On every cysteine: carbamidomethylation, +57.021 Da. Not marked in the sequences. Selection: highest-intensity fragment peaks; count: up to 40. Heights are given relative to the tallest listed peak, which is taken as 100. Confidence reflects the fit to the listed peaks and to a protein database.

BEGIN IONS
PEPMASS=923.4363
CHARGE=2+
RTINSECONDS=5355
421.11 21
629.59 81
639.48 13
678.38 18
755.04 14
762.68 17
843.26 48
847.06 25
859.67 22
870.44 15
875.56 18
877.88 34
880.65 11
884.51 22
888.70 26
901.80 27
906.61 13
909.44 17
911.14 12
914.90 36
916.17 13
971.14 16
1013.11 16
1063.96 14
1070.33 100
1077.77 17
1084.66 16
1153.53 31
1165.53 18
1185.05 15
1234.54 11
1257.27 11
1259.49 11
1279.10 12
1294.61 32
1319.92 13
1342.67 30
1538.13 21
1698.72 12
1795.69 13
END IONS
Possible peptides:
1) (carb)-YMTISGFQIEETIDR, probability 90%
Chemical formula: C80H124N20O28S; Monoisotopic mass: 1844.8615 Da; Cleavages seen: 7 of 14; Source protein: Annexin A5 (ANXA5, P08758); Taxon: Homo sapiens; Measured neutral mass: 1844.858 Da; Order taken from the database: Y1-M2, T3-I4, G6-F7, T12-R15
Fragment ions:
  762.68 y6
  875.56 y7
  1294.61 y11
  755.04 y13 2+
  639.48 b5
  843.26 b7
  1084.66 b9
  1342.67 b11
  421.11 b3-H2O
  678.38 b6-H2O
  914.90 precursor-H2O 2+

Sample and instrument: Material from Homo sapiens was analysed. The sample: strain: PC-3; material: cells; health: lung adenocarcinoma. Protein digestion was performed with trypsin. Which instrument and fragmentation? LTQ Orbitrap and CID. Fragment tolerance: 0.5 m/z.